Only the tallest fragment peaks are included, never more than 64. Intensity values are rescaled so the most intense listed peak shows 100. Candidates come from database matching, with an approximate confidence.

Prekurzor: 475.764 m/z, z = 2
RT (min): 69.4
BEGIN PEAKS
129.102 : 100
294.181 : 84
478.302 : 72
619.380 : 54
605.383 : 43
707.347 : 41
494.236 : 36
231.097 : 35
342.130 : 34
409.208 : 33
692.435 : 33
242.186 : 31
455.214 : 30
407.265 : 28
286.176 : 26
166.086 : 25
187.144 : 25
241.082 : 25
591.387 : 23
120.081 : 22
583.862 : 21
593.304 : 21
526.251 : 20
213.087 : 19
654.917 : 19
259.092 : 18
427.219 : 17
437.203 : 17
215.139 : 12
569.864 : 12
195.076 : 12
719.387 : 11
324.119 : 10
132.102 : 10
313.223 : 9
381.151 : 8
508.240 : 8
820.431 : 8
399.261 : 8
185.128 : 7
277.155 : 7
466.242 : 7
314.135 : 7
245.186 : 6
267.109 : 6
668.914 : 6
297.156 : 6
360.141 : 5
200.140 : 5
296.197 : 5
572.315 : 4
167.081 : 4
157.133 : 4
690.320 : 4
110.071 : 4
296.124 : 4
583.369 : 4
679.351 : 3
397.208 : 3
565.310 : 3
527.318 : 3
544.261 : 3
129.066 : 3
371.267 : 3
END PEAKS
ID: EETLALKF, firm, 99%
Backbone bonds with an ion: 6 of 7
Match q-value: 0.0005
Source protein: Actin-related protein 2/3 complex subunit 2 (ARPC2, O15144)
Fragment ions: 120.081 [F immonium], 166.086 [y1], 231.097 [a2], 241.082 [b2-18], 259.092 [b2], 277.155 [y2-17], 286.176 [int. TLA], 294.181 [y2], 296.197 [y5(2+)], 313.223 [int. ALK], 342.130 [b3-18], 360.141 [b3], 399.261 [int. TLAL], 407.265 [y3], 455.214 [b4-18], 478.302 [y4], 526.251 [b5-18], 544.261 [b5], 591.387 [y5], 692.435 [y6]
Probable second peptide in the scan: HENLVNLL/2 at m/z 476.27, with 132.102 [y1], 245.186 [y2], 267.109 [b2], 381.151 [b3], 494.236 [b4], 593.304 [b5], 707.347 [b6], 820.431 [b7]

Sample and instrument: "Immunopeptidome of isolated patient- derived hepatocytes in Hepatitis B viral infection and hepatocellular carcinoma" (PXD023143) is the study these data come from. Sample from Homo sapiens. Sample details: extract: HLA-I bound peptides (immunoprecipitation). No digest: the peptides were measured without adding a protease. Fragment spectra were generated by HCD and measured on Orbitrap Fusion Lumos.